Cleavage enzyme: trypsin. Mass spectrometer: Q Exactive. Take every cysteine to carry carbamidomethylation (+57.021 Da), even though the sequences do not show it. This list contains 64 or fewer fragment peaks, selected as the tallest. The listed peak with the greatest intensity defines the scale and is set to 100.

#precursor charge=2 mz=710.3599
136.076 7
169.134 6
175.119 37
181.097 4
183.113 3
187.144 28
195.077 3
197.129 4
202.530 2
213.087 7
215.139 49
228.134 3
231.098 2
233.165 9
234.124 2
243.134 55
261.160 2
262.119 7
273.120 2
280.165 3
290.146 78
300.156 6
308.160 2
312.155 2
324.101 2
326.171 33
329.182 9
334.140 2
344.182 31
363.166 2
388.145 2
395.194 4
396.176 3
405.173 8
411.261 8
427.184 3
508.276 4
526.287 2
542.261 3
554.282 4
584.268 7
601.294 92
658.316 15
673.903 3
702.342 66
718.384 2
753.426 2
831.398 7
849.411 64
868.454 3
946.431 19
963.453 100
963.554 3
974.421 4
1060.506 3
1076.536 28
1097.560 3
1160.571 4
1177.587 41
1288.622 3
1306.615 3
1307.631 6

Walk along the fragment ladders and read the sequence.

With a charge of 2+, the precursor at m/z 710.3599 amounts to 1418.705 Da as a neutral molecule.

y series | from C-terminus | start H2O + H+ (19.018):
y1 175.119: +156.101 = R
y2 290.146: +115.027 = D
y3 405.173: +115.027 = D
y5 601.294: +196.121 = possibly P + V
y6 702.342: +101.048 = T
y7 849.411: +147.069 = F
y8 963.453: +114.042 = N
y9 1076.536: +113.083 = L/I
y10 1177.587: +101.051 = T
Last y ion to MH+: 242.13 = possibly E + L/I, or K + N

With a proton (1.007) as the starting point, the b ladder from the N-terminus reads:
b2 243.134: +242.127 = possibly E + L/I, or K + N
b3 344.182: +101.048 = T
b? 718.384: +374.202 = an unresolved gap

That gives [242.127 Da]TLNFT[196.121 Da]DDR; these steps do not settle the rest. Mass does not tell L from I, so L stands for either.

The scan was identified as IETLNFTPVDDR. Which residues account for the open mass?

242.127 Da is IE, whose residues add up to 242.127.
196.121 Da is PV, whose residues add up to 196.121.
The whole peptide comes to 1418.704 Da, against 1418.705 measured.

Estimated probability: 0.99
Fragment annotation: 169.134 -> int. PV-CO | 175.119 -> y1 | 197.129 -> int. PV | 213.087 -> int. ET-H2O | 215.139 -> a2 | 228.134 -> int. LN | 231.098 -> int. ET | 234.124 -> int. NF-CO | 243.134 -> b2 | 262.119 -> int. NF | 273.120 -> y2-NH3 | 290.146 -> y2 | 312.155 -> int. PVD | 326.171 -> b3-H2O | 329.182 -> int. TLN | 344.182 -> b3 | 363.166 -> int. NFT | 388.145 -> y3-NH3 | 405.173 -> y3 | 427.184 -> int. PVDD | 554.282 -> b5-NH3 | 584.268 -> y5-NH3 | 601.294 -> y5 | 702.342 -> y6 | 718.384 -> b6 | 831.398 -> y7-H2O | 849.411 -> y7 | 946.431 -> y8-NH3 | 963.453 -> y8 | 1076.536 -> y9 | 1177.587 -> y10 | 1288.622 -> y11-H2O